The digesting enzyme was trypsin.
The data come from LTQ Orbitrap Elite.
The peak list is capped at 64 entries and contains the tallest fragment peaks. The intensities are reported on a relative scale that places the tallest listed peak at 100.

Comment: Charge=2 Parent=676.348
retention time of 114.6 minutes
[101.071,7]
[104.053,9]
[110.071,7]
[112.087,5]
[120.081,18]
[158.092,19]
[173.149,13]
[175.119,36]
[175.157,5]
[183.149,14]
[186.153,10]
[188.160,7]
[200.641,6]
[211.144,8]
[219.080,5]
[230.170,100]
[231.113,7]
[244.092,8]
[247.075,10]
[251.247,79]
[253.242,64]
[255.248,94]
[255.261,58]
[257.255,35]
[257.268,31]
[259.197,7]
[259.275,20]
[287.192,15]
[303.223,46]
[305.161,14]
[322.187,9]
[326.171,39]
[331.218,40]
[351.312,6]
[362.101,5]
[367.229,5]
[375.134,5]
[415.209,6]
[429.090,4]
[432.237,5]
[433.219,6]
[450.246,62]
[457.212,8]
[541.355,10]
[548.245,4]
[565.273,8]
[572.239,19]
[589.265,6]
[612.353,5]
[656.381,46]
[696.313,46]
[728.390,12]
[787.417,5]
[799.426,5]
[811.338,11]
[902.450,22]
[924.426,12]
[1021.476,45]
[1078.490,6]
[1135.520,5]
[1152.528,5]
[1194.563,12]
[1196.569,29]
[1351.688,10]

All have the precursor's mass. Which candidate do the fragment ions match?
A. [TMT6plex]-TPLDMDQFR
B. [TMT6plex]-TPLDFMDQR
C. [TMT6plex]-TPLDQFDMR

Selected: A, [TMT6plex]-TPLDMDQFR.

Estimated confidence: 99%
Explained peaks:
m/z 101.071: imm(Q)
m/z 104.053: imm(M)
m/z 112.087: imm(R-NH3)
m/z 120.081: imm(F)
m/z 158.092: y1-NH3
m/z 175.119: y1
m/z 230.170: tag ion
m/z 303.223: a1
m/z 305.161: y2-NH3
m/z 322.187: y2
m/z 326.171: int PLD
m/z 331.218: b1
m/z 362.101: int DMD
m/z 375.134: int MDQ
m/z 432.237: y3-H2O
m/z 433.219: y3-NH3
m/z 450.246: y3
m/z 457.212: int PLDM
m/z 541.355: b3
m/z 548.245: y4-NH3
m/z 565.273: y4
m/z 572.239: int PLDMD
m/z 656.381: b4
m/z 696.313: y5
m/z 787.417: b5
m/z 811.338: y6
m/z 902.450: b6
m/z 924.426: y7
m/z 1021.476: y8
m/z 1351.688: precursor